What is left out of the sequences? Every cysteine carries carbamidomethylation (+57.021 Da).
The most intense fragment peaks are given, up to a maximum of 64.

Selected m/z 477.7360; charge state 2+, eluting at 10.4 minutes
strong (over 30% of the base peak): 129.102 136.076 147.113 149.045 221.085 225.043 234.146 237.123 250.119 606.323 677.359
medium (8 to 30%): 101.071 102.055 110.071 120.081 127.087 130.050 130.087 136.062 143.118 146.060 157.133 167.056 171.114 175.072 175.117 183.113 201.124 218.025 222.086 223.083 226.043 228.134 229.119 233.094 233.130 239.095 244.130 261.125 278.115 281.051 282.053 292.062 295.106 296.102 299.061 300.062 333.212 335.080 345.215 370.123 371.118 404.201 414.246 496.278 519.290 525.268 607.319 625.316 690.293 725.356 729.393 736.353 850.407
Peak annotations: y1 (175.117) | y5 (519.290) | y6 (606.323) | y7 (677.359) | b2 (278.115) | a2 (250.119) | GVS internal (244.130) | Imm-Y (136.076)
What it could be:
#1 NYASTGVSR - 0.98
Mods: none
Cleavages seen: 4 of 8
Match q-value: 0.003
Cleavage: one end was not made by the enzyme

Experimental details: Proteolysis was carried out with trypsin. These are HCD spectra acquired on Orbitrap Exploris 240.